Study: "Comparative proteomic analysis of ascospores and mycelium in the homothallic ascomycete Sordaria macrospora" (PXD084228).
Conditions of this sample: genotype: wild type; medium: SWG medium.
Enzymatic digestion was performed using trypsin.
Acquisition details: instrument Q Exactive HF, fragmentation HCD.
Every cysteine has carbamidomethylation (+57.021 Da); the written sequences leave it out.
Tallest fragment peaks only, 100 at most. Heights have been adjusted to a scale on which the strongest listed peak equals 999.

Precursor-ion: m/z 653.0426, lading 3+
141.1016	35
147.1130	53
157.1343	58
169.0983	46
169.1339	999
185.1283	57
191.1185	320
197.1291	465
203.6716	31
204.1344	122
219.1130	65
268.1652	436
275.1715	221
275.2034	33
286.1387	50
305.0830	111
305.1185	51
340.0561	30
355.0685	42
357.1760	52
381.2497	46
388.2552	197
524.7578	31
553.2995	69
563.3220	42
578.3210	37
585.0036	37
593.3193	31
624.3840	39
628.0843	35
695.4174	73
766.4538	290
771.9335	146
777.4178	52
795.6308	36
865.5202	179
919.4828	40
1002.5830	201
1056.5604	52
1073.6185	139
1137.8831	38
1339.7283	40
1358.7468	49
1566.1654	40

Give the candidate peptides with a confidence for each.
- FAPVALGDIAHVAAHVLAGK [99%]

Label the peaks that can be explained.
  147.1130 y1
  204.1344 y2
  275.1715 y3
  388.2552 y4
  624.3840 y6
  695.4174 y7
  766.4538 y8
  865.5202 y9
  1002.5830 y10
  1073.6185 y11
  1358.7468 y14
  771.9335 y16^2
  219.1130 b2
  191.1185 a2
  141.1016 internal AP-28
  157.1343 internal AL-28
  169.0983 internal AP
  169.1339 internal PV-28
  185.1283 internal AL
  197.1291 internal PV
  268.1652 internal APV
  286.1387 internal LGD
  357.1760 internal ALGD
  381.2497 internal PVAL
  553.2995 internal PVALGD

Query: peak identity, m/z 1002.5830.
m/z 1002.5830 is y10: the last 10 residues (HVAAHVLAGK), charge 1+.

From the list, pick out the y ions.
y1, y2, y3, y4, y6, y7, y8, y9, y10, y11, y14 and y16.